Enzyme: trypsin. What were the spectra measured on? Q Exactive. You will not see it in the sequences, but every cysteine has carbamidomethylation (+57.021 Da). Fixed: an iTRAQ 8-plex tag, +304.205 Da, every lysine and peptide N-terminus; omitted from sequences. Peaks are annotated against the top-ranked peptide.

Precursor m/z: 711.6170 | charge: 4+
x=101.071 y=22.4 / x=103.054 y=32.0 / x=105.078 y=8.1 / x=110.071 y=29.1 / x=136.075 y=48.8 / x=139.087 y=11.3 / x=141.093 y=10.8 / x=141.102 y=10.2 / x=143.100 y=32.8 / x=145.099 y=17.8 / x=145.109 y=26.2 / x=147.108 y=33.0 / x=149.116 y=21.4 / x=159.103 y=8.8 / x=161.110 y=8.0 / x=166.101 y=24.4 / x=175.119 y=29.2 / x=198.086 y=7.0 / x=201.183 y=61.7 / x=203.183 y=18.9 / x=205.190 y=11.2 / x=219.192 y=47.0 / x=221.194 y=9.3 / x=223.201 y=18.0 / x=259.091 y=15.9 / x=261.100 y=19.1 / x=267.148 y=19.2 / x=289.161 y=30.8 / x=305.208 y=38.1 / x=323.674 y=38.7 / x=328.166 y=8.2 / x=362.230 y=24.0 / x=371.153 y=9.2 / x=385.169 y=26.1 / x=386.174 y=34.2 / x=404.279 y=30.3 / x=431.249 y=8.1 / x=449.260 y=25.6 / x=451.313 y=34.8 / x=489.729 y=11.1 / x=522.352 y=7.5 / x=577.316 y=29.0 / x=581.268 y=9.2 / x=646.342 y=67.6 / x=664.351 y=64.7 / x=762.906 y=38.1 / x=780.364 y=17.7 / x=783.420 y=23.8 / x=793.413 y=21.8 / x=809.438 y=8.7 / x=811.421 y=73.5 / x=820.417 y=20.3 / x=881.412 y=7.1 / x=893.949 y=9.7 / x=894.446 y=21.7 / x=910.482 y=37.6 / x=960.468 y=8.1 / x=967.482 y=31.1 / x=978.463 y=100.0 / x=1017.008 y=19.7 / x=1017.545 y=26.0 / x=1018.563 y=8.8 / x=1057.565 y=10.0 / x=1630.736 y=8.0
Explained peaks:
| m/z | ion |
|---|---|
| 175.119 | y1 |
| 289.161 | y2 |
| 581.268 | y4 |
| 780.364 | y6 |
| 881.412 | y7 |
| 978.463 | y8 |
| 489.729 | y8^2 |
| 762.906 | y10^2 |
| 820.417 | y11^2 |
| 893.949 | y12^2 |
| 967.482 | y13^2 |
| 1017.008 | y14^2 |
| 362.230 | b1 |
| 449.260 | b2 |
| 577.316 | b3 |
| 664.351 | b4 |
| 811.421 | b5 |
| 910.482 | b6 |
| 1057.565 | b7 |
| 960.468 | y8-H2O |
| 431.249 | b2-H2O |
| 646.342 | b4-H2O |
| 793.413 | b5-H2O |
| 809.438 | internal FDNK |
| 101.071 | Q immonium |
| 136.075 | Y immonium |
Likeliest peptide: GSQSFVFFDNKPTAQYENR
Conf.: 99%
Mods: only the fixed ones; Formula: C114[13C]14H191N33[15N]2O38; Theoretical neutral mass: 2842.4500 Da; Precursor error: -3.9 ppm; Explained intensity: 49%; Backbone bonds with an ion: 15 of 18; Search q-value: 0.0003; Protein match: Junctional adhesion molecule A (F11R, A0A1B1SPH8); Position in protein: 62-80; Organism: Ctenopharyngodon idella; Observed mass: 2842.439 Da; Order not fixed by the main ion series: N10-K11, A14-Q15, Y16-E17